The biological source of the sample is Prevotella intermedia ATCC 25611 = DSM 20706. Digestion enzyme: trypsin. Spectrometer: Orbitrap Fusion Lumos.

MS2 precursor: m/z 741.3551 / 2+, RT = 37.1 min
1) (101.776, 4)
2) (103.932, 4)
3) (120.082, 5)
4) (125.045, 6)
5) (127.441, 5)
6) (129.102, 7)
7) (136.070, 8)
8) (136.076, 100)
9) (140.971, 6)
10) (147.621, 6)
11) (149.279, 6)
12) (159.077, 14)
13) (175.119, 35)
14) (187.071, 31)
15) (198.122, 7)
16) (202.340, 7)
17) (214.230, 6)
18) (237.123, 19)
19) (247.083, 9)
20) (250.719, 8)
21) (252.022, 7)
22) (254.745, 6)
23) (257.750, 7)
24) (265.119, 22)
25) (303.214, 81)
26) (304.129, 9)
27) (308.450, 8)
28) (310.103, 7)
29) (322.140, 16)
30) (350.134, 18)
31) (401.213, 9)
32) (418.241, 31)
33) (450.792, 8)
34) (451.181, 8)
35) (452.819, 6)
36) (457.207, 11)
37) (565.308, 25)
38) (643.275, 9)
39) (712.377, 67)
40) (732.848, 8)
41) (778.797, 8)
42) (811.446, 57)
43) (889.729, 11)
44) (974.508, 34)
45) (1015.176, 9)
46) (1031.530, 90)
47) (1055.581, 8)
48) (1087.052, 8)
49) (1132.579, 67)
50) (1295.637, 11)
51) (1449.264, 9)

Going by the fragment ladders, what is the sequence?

Precursor (2+) at m/z 741.3551: neutral mass 1480.696 Da.

The y-ion series, read from the C-terminus, with a start of 19.018 (water plus a proton):
y1 175.119: +156.101 = R
y2 303.214: +128.095 = K
y3 418.241: +115.027 = maybe D
y4 565.308: +147.067 = F
y5 712.377: +147.069 = F
y6 811.446: +99.069 = V
y7 974.508: +163.062 = Y
y8 1031.530: +57.022 = G
y9 1132.579: +101.049 = T
y10 1295.637: +163.058 = Y
MH+ - last y ion: 186.07 = maybe W, or A + D, or E + G; order not shown

b ladder from the N-terminus, baseline proton = 1.007:
b ion 187.071: +186.064 = maybe W, or A + D, or E + G; order not shown
b ion 350.134: +163.063 = Y
b ion 451.181: +101.047 = T

These steps get as far as (186.064 Da)YTGYVFF(115.027 Da)KR, leaving the gaps open.

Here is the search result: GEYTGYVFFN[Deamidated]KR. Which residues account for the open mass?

186.064 = GE (calculated 186.064)
115.027 = N[Deamidated] (calculated 115.027)
Its calculated mass is 1480.699 Da, and the precursor gives 1480.696.

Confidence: confident, 98%
Peak identities:
136.076 → immonium Y
1031.530 → y8+
303.214 → y2+
712.377 → y5+
1132.579 → y9+
811.446 → y6+
175.119 → y1+
974.508 → y7+
187.071 → b2+
418.241 → y3+
565.308 → y4+
265.119 → YT internal
237.123 → YT-CO internal
350.134 → b3+
322.140 → a3+
159.077 → a2+
1295.637 → y10+
401.213 → y3-NH3+
732.848 → parent-NH3++
451.181 → b4+
120.082 → immonium F